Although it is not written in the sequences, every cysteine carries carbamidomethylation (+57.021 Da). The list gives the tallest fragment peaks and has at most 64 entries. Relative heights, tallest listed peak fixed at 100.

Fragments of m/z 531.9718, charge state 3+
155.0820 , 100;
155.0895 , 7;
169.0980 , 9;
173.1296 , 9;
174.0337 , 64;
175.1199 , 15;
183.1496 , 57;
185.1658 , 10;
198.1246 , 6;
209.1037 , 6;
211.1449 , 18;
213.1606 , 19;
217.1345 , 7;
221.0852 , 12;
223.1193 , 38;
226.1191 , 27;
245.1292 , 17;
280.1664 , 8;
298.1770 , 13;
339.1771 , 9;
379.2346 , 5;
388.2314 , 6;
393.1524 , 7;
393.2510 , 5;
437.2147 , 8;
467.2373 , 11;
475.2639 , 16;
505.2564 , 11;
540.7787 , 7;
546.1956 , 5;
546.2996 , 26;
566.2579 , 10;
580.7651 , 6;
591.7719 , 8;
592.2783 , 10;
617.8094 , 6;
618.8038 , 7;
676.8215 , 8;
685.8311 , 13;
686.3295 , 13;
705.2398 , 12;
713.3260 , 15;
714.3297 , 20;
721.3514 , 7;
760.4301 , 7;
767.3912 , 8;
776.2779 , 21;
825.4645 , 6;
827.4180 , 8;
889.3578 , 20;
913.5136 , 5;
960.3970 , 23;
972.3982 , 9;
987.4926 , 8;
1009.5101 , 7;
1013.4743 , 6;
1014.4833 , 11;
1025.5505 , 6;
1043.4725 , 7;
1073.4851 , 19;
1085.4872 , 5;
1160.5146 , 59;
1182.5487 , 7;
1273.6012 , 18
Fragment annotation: 175.1199 (y1 +R), 388.2314 (y4 +AAA), 475.2639 (y5 +S), 546.2996 (y6 +A), 760.4301 (y8 +TI), 213.1606 (b2 +VL), 185.1658 (a2)
Proposed peptide: VLIPFYTTIASAAAR, 90%
Mods: none; Monoisotopic mass: 1592.8926 Da; Bond coverage: 6 of 14; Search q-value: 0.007; Order taken from the database: V1-L2, I3-T7, T8-I9

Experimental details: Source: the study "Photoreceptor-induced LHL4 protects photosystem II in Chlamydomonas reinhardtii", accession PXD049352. The sample analysed here came from Chlamydomonas reinhardtii. The study examines how the LHC-like protein LHL4, induced by UV-B and blue light photoreceptor signalling in Chlamydomonas reinhardtii, protects photosystem II under light stress. Crosslinking mass spectrometry was applied to LHL4-containing blue native gel bands from thylakoids to map its interaction with monomeric photosystem II core complexes. Proteins were digested with trypsin. The measurements were made on Orbitrap Exploris 480.